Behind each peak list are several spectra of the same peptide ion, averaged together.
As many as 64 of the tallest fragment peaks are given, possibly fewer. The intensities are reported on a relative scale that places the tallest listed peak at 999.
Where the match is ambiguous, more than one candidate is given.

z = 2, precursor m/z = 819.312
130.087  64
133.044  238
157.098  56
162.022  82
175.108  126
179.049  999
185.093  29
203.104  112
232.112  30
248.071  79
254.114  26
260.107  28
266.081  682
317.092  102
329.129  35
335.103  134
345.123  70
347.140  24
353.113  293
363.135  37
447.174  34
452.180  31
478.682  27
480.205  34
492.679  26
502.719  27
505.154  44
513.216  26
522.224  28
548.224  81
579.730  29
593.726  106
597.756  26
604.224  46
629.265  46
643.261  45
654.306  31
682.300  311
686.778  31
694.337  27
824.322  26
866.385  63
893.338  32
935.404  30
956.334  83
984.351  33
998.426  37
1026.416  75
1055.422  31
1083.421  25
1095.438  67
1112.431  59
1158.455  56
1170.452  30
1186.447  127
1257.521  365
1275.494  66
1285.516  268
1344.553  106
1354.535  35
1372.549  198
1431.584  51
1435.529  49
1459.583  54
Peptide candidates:
  TTC(cam)YRPSC(cam)C(cam)VSSC(cam) (almost certain)
PTMs: carbamidomethylation on C3, carbamidomethylation on C8, carbamidomethylation on C9 and carbamidomethylation on C13; Explained intensity: 84%; Order not fixed by the main ion series: P6-S7
Annotation:
mz,ion
133.044,Imm-C(cam)
175.108,a2
179.049,y1
185.093,b2-H2O
203.104,b2
232.112,internal C(cam)V-CO
248.071,y2-H2O
260.107,internal C(cam)V
266.081,y2
329.129,internal C(cam)VS-H2O
335.103,y3-H2O
345.123,b3-H2O
347.140,internal C(cam)VS
353.113,y3
363.135,b3
452.180,y4
480.205,internal C(cam)YR
505.154,internal PSC(cam)C(cam)
593.726,b9^2+
604.224,internal PSC(cam)C(cam)V
643.261,b10^2+
654.306,a5
682.300,b5
686.778,b11^2+
866.385,b7
956.334,y8
998.426,a8
1026.416,b8
1112.431,y9
1158.455,a9
1186.447,b9
1257.521,a10
1275.494,y10
1285.516,b10
1344.553,a11
1354.535,b11-H2O
1372.549,b11
1431.584,a12
1435.529,y11
1459.583,b12

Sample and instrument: In terms of species, the sample is from Homo sapiens. Fragmentation was carried out by HCD.